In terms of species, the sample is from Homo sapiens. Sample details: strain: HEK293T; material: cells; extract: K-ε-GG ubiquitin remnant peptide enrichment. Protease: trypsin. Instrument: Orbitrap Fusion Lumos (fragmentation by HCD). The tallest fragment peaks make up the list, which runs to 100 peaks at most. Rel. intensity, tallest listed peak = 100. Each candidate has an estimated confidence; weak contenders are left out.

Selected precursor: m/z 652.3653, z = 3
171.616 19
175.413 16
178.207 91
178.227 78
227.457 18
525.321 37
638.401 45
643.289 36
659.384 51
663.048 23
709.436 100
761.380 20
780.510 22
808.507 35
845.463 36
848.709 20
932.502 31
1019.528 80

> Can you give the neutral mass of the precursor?
Using (m/z − 1.00728) × 3, the mass is 1954.074 Da.

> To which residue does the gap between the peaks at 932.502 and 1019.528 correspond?
The gap amounts to 87.026; the matching residue is serine (S) at residue mass 87.032.

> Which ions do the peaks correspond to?
m/z 659.384: y4
m/z 845.463: y5
m/z 932.502: y6
m/z 1019.528: y7
m/z 525.321: b5
m/z 638.401: b6
m/z 709.436: b7
m/z 808.507: b8
m/z 780.510: a8

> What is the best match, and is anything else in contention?
RGPTLIAVQSSWELK[+114.0429]R, very strong, 99%

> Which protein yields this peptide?
DNA polymerase epsilon catalytic subunit A (POLE, Q07864), residues 1580 to 1595.